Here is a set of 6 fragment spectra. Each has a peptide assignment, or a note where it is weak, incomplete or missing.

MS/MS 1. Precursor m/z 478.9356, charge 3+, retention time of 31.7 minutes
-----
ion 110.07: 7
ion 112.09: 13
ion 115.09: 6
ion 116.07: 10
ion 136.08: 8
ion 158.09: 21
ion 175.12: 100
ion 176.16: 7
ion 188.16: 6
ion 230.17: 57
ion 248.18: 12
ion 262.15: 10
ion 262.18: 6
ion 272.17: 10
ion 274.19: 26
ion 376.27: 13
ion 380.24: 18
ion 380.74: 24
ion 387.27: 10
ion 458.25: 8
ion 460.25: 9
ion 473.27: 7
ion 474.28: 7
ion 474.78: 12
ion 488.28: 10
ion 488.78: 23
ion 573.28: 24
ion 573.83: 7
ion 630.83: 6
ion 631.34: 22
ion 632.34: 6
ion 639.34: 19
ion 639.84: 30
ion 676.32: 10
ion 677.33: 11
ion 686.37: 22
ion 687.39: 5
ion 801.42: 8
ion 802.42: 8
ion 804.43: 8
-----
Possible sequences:
  [+229.1629]-GK[+229.1629]DSELGDR: 45%
  other: 55%
Interpreted peaks:
* 175.12 = y1
* 230.17 = intact tag
* 158.09 = y1-17
* 380.24 = b3^2+
* 112.09 = imm(R-17)
* 488.28 = b5^2+
* 676.32 = y6
* 460.25 = y4

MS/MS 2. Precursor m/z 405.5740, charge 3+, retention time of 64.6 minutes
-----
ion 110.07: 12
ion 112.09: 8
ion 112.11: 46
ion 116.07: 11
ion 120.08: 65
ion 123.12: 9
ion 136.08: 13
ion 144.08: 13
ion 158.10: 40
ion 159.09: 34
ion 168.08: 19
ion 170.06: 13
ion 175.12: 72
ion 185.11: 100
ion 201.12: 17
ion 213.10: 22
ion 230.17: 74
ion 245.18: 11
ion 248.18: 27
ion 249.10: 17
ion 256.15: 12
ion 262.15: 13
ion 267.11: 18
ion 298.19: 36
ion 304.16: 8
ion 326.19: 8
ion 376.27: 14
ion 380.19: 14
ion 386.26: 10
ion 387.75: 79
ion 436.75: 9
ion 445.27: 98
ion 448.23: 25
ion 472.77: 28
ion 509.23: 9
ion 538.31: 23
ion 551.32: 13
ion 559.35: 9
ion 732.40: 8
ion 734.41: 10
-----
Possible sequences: unknown

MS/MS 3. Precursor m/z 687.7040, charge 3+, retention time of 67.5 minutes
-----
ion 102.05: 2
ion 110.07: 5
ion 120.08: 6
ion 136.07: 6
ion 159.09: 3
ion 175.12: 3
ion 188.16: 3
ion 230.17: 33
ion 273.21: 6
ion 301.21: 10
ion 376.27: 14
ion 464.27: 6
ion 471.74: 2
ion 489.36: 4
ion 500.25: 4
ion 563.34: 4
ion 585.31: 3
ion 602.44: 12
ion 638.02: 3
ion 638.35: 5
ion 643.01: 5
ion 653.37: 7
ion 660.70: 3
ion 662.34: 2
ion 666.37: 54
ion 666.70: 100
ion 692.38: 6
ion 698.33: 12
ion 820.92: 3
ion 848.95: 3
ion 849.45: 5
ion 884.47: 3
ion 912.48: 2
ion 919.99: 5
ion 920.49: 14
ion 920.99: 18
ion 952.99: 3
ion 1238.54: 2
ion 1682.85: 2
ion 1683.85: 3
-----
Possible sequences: no peptide assigned

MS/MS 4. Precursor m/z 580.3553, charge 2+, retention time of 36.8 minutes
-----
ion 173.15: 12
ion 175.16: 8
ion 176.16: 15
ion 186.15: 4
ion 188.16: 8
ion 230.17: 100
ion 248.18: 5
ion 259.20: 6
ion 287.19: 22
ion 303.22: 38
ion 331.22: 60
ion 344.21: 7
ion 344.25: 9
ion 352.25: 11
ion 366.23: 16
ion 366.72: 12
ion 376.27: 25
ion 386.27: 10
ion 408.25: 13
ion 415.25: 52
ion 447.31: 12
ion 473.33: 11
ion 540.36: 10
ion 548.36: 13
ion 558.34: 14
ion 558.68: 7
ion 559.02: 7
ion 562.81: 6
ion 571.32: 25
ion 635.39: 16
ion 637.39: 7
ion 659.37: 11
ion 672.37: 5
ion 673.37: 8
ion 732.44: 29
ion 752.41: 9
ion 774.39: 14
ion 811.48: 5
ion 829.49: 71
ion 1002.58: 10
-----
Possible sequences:
  [+229.1629]-TPPSTAK[+229.1629]: 95%
Chemical formula: C46[13C]8H92N10[15N]2O15
Explained intensity: 60%
Organism: Mus musculus
Order taken from the database: none
Interpreted peaks:
* 230.17 = intact tag
* 829.49 = y6
* 331.22 = b1
* 415.25 = y6^2+
* 303.22 = a1
* 732.44 = y5
* 376.27 = y1
* 635.39 = y4
* 548.36 = y3
* 366.72 = y5^2+
* 447.31 = y2
* 811.48 = y6-18

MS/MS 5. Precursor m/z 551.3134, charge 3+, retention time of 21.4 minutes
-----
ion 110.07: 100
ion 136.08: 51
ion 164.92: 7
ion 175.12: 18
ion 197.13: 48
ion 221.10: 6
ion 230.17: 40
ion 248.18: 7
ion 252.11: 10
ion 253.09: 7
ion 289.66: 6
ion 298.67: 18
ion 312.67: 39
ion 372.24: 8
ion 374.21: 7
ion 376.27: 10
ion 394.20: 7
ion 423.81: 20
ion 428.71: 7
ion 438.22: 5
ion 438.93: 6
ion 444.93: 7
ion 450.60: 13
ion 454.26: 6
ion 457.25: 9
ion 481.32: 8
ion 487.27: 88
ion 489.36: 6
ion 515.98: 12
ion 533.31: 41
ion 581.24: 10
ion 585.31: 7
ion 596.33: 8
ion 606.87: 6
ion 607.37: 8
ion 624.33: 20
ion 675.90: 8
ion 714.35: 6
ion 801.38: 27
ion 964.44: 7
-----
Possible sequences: not identified

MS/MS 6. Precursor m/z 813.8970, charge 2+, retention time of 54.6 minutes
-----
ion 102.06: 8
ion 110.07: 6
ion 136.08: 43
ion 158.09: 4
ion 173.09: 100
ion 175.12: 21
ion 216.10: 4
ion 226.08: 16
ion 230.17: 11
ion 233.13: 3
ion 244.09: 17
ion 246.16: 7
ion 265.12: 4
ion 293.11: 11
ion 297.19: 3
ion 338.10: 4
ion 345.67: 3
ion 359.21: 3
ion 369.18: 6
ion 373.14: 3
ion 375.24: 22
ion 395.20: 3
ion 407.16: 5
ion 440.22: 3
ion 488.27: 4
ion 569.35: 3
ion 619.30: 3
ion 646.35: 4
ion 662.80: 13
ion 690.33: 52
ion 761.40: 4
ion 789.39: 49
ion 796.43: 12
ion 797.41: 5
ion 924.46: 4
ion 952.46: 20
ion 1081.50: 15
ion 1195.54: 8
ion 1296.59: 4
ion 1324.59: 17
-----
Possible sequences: not identified

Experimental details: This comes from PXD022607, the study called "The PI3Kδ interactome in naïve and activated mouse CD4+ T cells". The sample was obtained from Mus musculus. Sample conditions: material: CD4+ T cell blasts; extract: streptavidin affinity purification; mixed: p110δ-AviTag vs control pull-down, unstimulated vs TCR-stimulated. Protease: trypsin. MS instrument: Q Exactive Plus | fragmentation: HCD.